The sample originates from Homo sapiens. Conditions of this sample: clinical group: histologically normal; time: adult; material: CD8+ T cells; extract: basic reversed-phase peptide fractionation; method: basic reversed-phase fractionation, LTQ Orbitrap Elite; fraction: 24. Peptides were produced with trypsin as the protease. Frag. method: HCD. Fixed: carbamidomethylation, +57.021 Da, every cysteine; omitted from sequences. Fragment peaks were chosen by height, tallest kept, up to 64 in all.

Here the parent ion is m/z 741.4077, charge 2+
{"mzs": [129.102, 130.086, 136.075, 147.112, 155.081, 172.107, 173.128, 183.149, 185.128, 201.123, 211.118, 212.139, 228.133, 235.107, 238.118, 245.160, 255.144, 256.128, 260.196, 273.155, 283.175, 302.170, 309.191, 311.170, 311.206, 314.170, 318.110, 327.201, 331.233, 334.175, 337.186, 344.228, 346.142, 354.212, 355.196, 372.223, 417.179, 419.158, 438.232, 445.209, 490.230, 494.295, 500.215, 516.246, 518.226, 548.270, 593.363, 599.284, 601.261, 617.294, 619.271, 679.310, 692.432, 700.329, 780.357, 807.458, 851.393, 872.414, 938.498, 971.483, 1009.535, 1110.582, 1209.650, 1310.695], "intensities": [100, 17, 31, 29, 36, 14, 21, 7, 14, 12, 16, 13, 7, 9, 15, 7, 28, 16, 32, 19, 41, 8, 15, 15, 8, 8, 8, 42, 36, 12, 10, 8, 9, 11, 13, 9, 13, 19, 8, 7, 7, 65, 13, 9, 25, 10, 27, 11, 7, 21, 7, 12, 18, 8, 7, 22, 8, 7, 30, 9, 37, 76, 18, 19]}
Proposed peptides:
  [+43.0058]-KTVTAMDVVYALK	very strong, 99%
Explained intensity: 69%; Source protein: Histone H4 (H4C1, P62805); Protein positions: 80-92; Order not fixed by the main ion series: none
Interpreted peaks:
- y1-H2O, 129.10
- y10, 1110.58
- y4, 494.30
- y9, 1009.54
- y3, 331.23
- y2, 260.20
- imm(Y), 136.08
- y8, 938.50
- y1, 147.11
- b2-H2O, 255.14
- y5, 593.36
- y7, 807.46
- internal-TV-CO, 173.13
- b2, 273.16
- y12, 1310.70
- internal-TAMD, 419.16
- y11, 1209.65
- y6, 692.43
- y1-NH3, 130.09
- b2-NH3, 256.13
- b1, 172.11
- internal-AL, 185.13
- b3-NH3, 355.20
- internal-AMDV, 417.18
- internal-TV, 201.12
- internal-VYA, 334.18
- b3-H2O, 354.21
- internal-MDV, 346.14
- b3, 372.22
- internal-YA, 235.11
- b9-NH3, 971.48
- internal-DVV, 314.17
- internal-TVT, 302.17
- a3, 344.23
- internal-AMD, 318.11
- internal-MDVV, 445.21
- a2, 245.16
- b8-NH3, 872.41